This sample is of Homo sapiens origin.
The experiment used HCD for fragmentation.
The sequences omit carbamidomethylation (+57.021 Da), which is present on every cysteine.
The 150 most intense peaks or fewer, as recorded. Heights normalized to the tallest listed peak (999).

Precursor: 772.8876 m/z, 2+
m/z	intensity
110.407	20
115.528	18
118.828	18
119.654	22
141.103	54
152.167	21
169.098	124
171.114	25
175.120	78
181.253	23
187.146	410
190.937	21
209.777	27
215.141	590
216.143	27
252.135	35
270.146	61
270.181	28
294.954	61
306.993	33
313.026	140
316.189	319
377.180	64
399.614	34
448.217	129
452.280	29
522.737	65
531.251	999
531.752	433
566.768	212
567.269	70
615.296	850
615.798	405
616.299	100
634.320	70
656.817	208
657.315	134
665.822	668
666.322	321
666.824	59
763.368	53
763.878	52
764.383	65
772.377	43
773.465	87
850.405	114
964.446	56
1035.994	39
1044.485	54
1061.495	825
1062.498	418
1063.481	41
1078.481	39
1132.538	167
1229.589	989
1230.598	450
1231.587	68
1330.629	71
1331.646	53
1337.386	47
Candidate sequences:
1. TLTPAPNSESVASDR, 99%
Mods: none | Chemical formula: C63H105N19O26 | Calculated mass: 1543.7478 Da | Neutral mass: 1543.761 Da | Residues the ladder does not order: T1-L2, S10-V11, S13-D14
Fragment matches: [(141.103, "int. PA-CO"), (169.098, "int. PA"), (171.114, "int. VA"), (175.120, "y1"), (187.146, "a2"), (215.141, "b2"), (216.143, "b2+i"), (252.135, "int. TPA-H2O"), (270.146, "int. TPA"), (316.189, "b3"), (377.180, "y3"), (448.217, "y4"), (522.737, "y10-NH3^2"), (531.251, "y10^2"), (531.752, "y10^2+i"), (566.768, "y11^2"), (567.269, "y11^2+i"), (615.296, "y12^2"), (615.798, "y12^2+i"), (616.299, "y12^2+2i"), (634.320, "y6"), (656.817, "y13-H2O^2"), (657.315, "y13-H2O^2+i"), (665.822, "y13^2"), (666.322, "y13^2+i"), (666.824, "y13^2+2i"), (763.368, "y7"), (764.383, "parent-NH3^2"), (850.405, "y8"), (964.446, "y9"), (1061.495, "y10"), (1062.498, "y10+i"), (1132.538, "y11"), (1229.589, "y12"), (1230.598, "y12+i"), (1330.629, "y13")]